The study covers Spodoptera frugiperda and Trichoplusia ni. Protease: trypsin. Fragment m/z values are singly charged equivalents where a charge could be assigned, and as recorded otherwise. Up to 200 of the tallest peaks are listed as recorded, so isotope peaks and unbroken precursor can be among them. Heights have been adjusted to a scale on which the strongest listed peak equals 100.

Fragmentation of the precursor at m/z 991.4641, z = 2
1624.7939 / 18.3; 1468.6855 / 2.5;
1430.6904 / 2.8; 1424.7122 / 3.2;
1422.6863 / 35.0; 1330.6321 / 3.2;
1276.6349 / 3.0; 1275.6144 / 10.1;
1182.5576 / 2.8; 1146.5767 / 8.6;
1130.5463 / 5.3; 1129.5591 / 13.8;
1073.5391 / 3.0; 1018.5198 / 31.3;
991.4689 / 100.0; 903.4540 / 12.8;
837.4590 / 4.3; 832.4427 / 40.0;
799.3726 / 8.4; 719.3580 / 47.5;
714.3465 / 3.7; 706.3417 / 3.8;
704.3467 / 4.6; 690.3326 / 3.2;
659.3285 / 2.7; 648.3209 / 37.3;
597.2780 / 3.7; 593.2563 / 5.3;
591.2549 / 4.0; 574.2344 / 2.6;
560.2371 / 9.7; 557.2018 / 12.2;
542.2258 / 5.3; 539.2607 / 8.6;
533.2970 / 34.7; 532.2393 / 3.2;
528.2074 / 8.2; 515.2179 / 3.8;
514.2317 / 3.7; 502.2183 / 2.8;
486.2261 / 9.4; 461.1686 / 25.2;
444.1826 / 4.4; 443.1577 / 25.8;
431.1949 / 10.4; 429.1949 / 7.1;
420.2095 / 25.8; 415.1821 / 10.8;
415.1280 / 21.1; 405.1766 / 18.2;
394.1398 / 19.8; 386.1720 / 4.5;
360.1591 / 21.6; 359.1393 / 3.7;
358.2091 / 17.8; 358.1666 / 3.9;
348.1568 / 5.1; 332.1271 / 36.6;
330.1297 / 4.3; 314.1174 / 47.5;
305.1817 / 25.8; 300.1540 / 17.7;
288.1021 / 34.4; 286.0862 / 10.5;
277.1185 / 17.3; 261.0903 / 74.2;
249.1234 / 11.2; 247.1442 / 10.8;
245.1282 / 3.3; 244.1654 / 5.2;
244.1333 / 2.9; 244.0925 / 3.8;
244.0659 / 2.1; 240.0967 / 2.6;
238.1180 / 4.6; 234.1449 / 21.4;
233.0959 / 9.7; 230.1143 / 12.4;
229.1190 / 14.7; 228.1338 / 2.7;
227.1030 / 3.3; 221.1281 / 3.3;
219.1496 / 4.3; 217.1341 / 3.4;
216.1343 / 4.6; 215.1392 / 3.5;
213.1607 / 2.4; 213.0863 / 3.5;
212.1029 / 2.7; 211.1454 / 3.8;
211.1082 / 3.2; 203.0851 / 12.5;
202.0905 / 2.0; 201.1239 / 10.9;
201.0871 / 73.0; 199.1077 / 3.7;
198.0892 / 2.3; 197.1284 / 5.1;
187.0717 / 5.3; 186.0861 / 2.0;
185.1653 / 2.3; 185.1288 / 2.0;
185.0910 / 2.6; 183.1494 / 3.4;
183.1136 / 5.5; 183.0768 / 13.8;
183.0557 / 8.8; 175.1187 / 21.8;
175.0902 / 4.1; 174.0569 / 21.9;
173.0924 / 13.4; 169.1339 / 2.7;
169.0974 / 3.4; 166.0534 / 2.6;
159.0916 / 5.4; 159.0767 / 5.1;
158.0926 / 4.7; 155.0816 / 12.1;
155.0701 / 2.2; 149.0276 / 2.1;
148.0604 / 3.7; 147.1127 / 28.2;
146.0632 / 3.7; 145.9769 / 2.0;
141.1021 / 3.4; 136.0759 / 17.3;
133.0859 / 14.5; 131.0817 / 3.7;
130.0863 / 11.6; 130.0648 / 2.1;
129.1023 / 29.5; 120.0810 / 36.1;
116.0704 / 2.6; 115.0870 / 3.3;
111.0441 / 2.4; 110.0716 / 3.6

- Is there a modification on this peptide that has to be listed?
  Modifications to report: none.

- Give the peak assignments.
  120.08 immonium F, 129.10 y1-H2O, 130.09 y1-NH3, 131.08 int AS-CO, 147.11 y1, 159.08 int AS, 159.09 immonium W, 173.09 a2, 175.09 int AM-CO, 183.08 b2-H2O, 185.13 int LA, 187.07 int AD, 201.09 b2, 201.12 int EV-CO, 202.09 b2 M+1, 203.09 int AM, 211.11 int EV-H2O, 216.13 y2-H2O, 219.15 int VF-CO, 229.12 int EV, 233.10 int ME-CO, 234.14 y2, 247.14 int VF, 249.12 int FE-CO, 261.09 int ME, 277.12 int FE, 300.15 int LAD, 305.18 y3, 314.12 b3-H2O, 332.13 b3, 360.16 int MEV, 405.18 int FEQ, 415.18 int ADLD, 420.21 y4, 431.19 int AMEV, 443.16 b4-H2O, 461.17 b4, 532.24 a5, 533.30 y5, 542.23 b5-H2O, 560.24 b5, 591.25 int FEQW, 648.32 y6, 719.36 y7, 832.44 y8, 991.47 precursor²⁺, 1018.52 y9, 1129.56 y10-NH3, 1146.58 y10, 1275.61 y11, 1422.69 y12

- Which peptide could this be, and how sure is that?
  EAMEVFEQWLADLDASK
Estimated confidence: 99%
Could also be: none